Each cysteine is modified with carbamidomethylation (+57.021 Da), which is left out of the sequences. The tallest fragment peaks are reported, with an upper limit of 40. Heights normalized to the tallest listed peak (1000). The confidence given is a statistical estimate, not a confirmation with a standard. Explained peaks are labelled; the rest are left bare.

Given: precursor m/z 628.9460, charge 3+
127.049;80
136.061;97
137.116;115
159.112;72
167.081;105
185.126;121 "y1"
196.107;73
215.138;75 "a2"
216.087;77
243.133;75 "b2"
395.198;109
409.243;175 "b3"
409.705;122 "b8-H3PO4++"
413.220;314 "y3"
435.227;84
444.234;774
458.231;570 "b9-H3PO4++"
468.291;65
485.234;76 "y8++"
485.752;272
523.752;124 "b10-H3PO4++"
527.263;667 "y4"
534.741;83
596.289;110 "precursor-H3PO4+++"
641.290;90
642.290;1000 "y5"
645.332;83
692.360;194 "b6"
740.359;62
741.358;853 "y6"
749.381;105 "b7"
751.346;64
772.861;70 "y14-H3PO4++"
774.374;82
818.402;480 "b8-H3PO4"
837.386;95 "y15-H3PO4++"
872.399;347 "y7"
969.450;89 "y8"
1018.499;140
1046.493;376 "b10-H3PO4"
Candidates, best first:
* IER[Label:13C(6)15N(4)]PGEGS[Phospho]PMVDNPMR[Label:13C(6)15N(4)]	almost certain
Modifications: a heavy SILAC label on R3, phosphorylation on S8 and a heavy SILAC label on R16
Calculated mass: 1883.8174 Da
Error: -0.7 ppm
Share of listed intensity explained: 70%
Bond coverage: 11 of 15
Protein match: E3 ubiquitin-protein ligase UHRF1 (UHRF1, Q96T88)
Protein positions: 280-295
Protein's organism: Homo sapiens
Measured neutral mass: 1883.816 Da
Order taken from the database: I1-E2, P4-E6, P14-M15

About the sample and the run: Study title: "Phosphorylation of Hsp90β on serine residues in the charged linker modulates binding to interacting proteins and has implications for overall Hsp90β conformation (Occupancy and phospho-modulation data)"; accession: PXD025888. Biological source: Homo sapiens. What were the spectra measured on? Orbitrap Fusion.